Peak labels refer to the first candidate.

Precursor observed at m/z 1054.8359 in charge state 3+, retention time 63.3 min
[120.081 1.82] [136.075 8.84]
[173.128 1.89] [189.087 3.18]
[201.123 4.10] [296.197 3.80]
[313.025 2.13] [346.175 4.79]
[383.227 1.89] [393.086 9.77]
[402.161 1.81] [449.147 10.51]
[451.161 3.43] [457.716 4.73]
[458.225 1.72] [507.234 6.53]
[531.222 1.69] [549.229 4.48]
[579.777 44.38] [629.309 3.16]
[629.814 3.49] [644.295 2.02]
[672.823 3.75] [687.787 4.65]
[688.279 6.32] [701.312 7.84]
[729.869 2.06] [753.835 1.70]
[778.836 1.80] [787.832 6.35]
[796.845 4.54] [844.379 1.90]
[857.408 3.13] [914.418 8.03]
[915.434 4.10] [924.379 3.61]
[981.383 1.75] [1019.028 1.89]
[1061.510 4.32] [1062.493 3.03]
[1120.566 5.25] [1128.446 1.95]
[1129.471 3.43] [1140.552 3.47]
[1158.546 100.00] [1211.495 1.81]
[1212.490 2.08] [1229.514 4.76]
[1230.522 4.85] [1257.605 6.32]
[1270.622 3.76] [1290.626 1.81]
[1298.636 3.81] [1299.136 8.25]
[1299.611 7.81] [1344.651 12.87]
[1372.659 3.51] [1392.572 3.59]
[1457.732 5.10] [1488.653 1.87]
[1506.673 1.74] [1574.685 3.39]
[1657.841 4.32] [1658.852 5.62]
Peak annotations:
- 507.234: y5
- 644.295: y6 +H
- 701.312: y7 +G
- 857.408: y9 +GV
- 914.418: y10 +G
- 457.716: y10++
- 1061.510: y11 +F
- 1158.546: y12 +P
- 579.777: y12++
- 1257.605: y13 +V
- 629.309: y13++
- 1344.651: y14 +S
- 672.823: y14++
- 1457.732: y15 +L
- 1657.841: y17 +SL
- 1298.636: y26++
- 189.087: b2 +TS
- 924.379: b10
- 981.383: b11 +G
- 1128.446: b12 +F
- 1229.514: b13 +T
- 1392.572: b14 +Y
- 1140.552: y12-H2O
- 402.161: b5-H2O
- 549.229: b6-H2O
- 1211.495: b13-H2O
- 1212.490: b13-NH3
- 1488.653: b15-NH3
- 1574.685: b16-H2O
- 173.128: internal-IS-CO
- 201.123: internal-IS
- 120.081: imm F
- 136.075: imm Y
- 629.814: y13++ 13C
- 1230.522: b13 13C
- 1299.136: y26++ 13C
- 1658.852: y17 13C
Call: TSSGSFGGNEGFTYISLLSVPFGGVGHSGMGR, confident, 99%
Modified residues: none; Molecular formula: C139H208N38O45S; Theoretical neutral mass: 3161.4876 Da; Intensity explained: 74%; Bonds covered: 18 of 31; From protein: Aldehyde dehydrogenase family 3 member B2 (ALDH3B2, P48448); Protein positions: 300-331; Taxon: Homo sapiens; Order taken from the database: T1-S2, S3-F6, G7-E10, S16-L17, G24-V25, S28-R32

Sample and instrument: Organism of origin: Homo sapiens. Digested with trypsin. Fragmentation by HCD.